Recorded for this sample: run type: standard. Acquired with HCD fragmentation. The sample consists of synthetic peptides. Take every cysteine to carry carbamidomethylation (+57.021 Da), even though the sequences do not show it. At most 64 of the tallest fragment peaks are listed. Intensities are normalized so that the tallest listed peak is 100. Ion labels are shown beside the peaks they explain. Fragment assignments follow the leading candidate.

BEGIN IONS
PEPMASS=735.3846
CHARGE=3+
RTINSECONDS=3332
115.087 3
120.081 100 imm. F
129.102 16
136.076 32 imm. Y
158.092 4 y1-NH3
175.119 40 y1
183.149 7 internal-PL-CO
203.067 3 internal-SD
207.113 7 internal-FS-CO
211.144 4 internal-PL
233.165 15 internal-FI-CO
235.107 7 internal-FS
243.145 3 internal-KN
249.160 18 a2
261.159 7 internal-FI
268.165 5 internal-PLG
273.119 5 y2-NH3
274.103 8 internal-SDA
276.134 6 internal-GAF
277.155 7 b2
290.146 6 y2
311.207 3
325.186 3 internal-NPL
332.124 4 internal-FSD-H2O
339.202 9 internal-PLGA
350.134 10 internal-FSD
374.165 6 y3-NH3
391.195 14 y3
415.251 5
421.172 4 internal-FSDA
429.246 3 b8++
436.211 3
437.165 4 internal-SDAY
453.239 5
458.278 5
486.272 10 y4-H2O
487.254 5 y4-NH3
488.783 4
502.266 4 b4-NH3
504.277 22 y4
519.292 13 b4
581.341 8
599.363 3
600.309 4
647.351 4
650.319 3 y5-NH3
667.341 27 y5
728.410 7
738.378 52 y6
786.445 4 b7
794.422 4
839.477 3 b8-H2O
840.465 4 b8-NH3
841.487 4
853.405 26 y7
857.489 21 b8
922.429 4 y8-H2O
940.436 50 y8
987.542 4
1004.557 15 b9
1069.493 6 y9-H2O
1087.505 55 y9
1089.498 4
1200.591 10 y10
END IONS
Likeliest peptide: YLKNPLGAFIFSDAYLTDR, 0.99
Formula: C104H154N24O29 | Calculated monoisotopic mass: 2203.1314 Da | Matched intensity: 89% | Cleavages seen: 14 of 18 | Precursor neutral mass: 2203.132 Da | Order not shown by the fragments: Y1-L2, K3-N4, P5-G7